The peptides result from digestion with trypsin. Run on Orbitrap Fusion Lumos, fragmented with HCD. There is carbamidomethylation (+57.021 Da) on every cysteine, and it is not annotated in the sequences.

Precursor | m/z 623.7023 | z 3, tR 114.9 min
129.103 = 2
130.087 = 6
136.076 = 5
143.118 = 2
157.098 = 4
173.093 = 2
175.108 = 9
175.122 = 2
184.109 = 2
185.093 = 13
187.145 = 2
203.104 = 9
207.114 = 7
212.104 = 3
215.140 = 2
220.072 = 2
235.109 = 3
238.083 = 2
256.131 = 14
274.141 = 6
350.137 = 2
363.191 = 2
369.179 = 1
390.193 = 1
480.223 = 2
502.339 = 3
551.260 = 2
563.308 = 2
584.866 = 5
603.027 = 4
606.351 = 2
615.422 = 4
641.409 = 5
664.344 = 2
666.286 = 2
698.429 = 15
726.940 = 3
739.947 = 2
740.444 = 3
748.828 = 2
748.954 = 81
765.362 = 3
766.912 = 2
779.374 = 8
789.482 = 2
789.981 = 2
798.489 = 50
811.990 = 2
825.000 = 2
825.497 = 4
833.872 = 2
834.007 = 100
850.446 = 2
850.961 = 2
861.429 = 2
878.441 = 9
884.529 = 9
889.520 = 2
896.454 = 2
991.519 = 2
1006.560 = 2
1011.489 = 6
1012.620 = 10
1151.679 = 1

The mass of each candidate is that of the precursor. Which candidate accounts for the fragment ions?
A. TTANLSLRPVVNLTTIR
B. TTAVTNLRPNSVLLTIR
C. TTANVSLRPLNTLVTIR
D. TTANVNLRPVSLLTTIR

B

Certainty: 99%
Fragment matches: 834.007 -> y15 2+; 748.954 -> y13 2+; 798.489 -> y14 2+; 698.429 -> y12 2+; 256.131 -> b3-H2O; 185.093 -> b2-H2O; 1012.620 -> y9; 203.104 -> b2; 175.108 -> a2; 884.529 -> y16 2+; 274.141 -> b3; 641.409 -> y11 2+; 584.866 -> y10 2+; 615.422 -> y5; 825.497 -> y15-NH3 2+; 502.339 -> y4; 740.444 -> y13-NH3 2+; 212.104 -> internal PN; 789.981 -> y14-NH3 2+; 215.140 -> internal LT; 825.000 -> y15-H2O 2+; 175.122 -> y1; 789.482 -> y14-H2O 2+; 739.947 -> y13-H2O 2+; 187.145 -> internal LT-CO; 173.093 -> internal TA; 184.109 -> internal PN-CO